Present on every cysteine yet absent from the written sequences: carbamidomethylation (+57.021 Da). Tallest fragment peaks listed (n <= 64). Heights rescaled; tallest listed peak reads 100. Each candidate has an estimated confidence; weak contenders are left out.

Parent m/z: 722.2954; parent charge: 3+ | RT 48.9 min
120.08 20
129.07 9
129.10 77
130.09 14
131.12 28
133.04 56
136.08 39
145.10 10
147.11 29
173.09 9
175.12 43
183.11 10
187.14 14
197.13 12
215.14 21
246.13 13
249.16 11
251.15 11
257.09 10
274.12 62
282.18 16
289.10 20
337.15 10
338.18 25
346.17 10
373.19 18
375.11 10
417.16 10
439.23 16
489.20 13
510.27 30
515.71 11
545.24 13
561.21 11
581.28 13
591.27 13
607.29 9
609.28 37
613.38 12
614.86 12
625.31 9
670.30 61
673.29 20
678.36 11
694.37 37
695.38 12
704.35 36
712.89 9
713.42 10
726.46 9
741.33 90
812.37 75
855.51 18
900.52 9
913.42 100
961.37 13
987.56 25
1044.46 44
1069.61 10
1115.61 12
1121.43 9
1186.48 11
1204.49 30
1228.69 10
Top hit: LCVGDQCQCMTAACATYR - 99%
Mods: only the fixed ones
Molecular formula: C84H137N27O30S5
Monoisotopic mass: 2163.8628 Da
Precursor mass error: +0.7 ppm
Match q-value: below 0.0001
Stretches of unproven order: L1-C2, G4-D5, Q6-Q8
Ion assignments:
y1: 175.12
y2: 338.18
y3: 439.23
y4: 510.27
y5: 670.30
y6: 741.33
y7: 812.37
y8: 913.42
y9: 1044.46
y10: 1204.49
b2: 274.12
b3: 373.19
b5: 545.24
y10-H2O: 1186.48
a2: 246.13
int. TA-CO: 145.10
int. TA: 173.09
int. QC: 289.10
immonium C(cam): 133.04
immonium Y: 136.08

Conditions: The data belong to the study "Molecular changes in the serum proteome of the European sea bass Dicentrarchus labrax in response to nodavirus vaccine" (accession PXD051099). The sample derives from Dicentrarchus labrax. Protease for the digest: trypsin. The mass spectrometer was Orbitrap Exploris 480.